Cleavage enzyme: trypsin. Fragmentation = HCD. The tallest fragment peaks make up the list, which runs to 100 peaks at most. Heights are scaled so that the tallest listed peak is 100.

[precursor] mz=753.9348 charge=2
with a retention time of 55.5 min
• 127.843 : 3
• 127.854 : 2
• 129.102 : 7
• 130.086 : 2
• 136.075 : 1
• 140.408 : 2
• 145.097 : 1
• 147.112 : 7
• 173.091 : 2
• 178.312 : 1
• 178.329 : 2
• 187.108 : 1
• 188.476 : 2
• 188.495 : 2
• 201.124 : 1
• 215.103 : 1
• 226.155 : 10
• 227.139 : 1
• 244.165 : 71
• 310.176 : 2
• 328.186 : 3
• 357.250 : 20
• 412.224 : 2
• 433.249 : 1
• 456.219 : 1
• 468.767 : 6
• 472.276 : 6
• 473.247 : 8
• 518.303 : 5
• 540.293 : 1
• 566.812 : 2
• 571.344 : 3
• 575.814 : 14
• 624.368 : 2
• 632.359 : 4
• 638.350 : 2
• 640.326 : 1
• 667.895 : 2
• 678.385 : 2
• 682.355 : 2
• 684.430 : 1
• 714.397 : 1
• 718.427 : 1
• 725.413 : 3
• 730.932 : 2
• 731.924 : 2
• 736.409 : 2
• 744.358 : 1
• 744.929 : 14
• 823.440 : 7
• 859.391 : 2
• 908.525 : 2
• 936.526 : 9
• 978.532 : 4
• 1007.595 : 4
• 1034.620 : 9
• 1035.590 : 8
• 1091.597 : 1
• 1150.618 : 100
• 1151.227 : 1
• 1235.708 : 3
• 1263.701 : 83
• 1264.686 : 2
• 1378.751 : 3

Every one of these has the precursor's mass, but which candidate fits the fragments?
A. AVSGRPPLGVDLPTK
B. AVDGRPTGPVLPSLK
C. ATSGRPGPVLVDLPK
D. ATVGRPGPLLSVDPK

Best fit: C
Tally of matched b and y ions: 2 for A, 2 for B, 22 for C and 9 for D.

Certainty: secure, 99%
Peak annotations:
1150.618  b12
1263.701  b13
244.165  y2
357.250  y3
744.929  prec-18^2
575.814  b12^2
226.155  y2-18
1034.620  y10
936.526  b10
1035.590  b11
473.247  b5
129.102  y1-18
147.112  y1
823.440  b9
468.767  b10^2
472.276  y4
518.303  b11^2
632.359  b13^2
1007.595  a11
1235.708  a13
571.344  y5
328.186  int. LVD
412.224  b9^2
173.091  b2
130.086  y1-17
908.525  a10
667.895  y13^2
566.812  b12-18^2
624.368  y12^2
187.108  int. VD-28
227.139  y2-17
718.427  y14^2
684.430  y6
145.097  a2
456.219  b5-17
215.103  int. VD